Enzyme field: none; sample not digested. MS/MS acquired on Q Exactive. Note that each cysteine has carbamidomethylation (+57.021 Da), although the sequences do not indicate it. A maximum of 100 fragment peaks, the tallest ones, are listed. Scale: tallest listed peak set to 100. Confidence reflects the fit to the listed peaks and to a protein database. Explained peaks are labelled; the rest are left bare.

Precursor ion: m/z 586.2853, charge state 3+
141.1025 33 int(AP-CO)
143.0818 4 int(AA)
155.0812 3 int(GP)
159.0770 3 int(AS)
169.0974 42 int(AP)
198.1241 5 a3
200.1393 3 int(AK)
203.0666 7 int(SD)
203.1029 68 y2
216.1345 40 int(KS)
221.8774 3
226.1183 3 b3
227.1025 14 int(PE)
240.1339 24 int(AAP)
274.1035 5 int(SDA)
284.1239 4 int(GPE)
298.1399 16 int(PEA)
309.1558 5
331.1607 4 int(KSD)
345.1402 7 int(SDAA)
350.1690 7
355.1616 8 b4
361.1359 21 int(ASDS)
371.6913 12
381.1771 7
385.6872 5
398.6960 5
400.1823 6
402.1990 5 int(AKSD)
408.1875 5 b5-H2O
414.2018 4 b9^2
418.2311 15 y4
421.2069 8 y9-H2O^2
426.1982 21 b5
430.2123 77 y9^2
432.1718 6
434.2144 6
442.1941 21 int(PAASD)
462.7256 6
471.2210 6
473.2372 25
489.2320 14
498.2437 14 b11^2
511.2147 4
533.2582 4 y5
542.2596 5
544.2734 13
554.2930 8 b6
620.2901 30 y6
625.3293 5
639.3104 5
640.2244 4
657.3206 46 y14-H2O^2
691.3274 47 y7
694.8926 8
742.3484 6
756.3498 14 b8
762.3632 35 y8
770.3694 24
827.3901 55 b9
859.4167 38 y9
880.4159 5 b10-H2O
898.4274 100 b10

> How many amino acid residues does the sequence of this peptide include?
Its length is 19 residues.

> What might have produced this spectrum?
AGPEAKSDAAPAASDSKPS
Confidence: 99%